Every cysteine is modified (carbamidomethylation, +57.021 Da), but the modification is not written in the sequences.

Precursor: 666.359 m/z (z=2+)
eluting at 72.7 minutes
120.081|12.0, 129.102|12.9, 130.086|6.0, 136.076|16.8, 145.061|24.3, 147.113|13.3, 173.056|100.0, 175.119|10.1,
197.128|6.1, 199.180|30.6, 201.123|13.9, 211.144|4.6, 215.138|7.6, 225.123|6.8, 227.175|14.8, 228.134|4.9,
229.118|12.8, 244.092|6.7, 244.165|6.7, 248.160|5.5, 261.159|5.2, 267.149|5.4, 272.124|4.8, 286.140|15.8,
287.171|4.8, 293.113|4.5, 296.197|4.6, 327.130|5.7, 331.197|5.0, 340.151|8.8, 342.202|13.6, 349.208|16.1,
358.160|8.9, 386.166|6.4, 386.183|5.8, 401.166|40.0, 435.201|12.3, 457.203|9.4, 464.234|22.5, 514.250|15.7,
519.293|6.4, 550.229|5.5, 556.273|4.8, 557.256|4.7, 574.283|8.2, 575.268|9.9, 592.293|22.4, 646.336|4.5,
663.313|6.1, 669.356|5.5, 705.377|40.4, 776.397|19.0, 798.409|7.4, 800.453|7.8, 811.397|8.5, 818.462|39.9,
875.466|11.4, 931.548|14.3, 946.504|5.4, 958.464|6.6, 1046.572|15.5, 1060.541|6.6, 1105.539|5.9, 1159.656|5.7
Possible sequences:
1. [Carbamyl]-ELDILLQDTTK (prob. 0.99)
Molecular formula: C57H98N14O22
Share of listed intensity explained: 66%
Backbone bonds with an ion: 10 of 10
Source protein: Charged multivesicular body protein 7 (CHMP7, Q8WUX9)
Position in protein: 383-393
Species: Homo sapiens
Marked peaks:
| m/z | ion |
|---|---|
| 173.056 | b1+ |
| 705.377 | y6+ |
| 401.166 | b3+ |
| 818.462 | y7+ |
| 199.180 | IL-CO internal |
| 145.061 | a1+ |
| 464.234 | y4+ |
| 592.293 | y5+ |
| 349.208 | y3+ |
| 286.140 | b2+ |
| 514.250 | b4+ |
| 1046.572 | y9+ |
| 227.175 | IL internal |
| 931.548 | y8+ |
| 201.123 | LD-CO internal |
| 342.202 | LDI internal |
| 147.113 | y1+ |
| 129.102 | y1-H2O+ |
| 229.118 | LD internal |
| 575.268 | y5-NH3+ |
| 574.283 | y5-H2O+ |
| 800.453 | y7-H2O+ |
| 244.092 | QD internal |
| 130.086 | y1-NH3+ |
| 1159.656 | y10+ |
| 248.160 | y2+ |
| 331.197 | y3-H2O+ |

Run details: The origin of the sample is Homo sapiens. Recorded for this sample: clinical group: histologically normal; time: adult; material: CD4+ T cells; extract: basic reversed-phase peptide fractionation; method: basic reversed-phase fractionation, LTQ Orbitrap Elite; fraction: 04. Proteins were cut into peptides with trypsin. The technique used to fragment the peptides was HCD.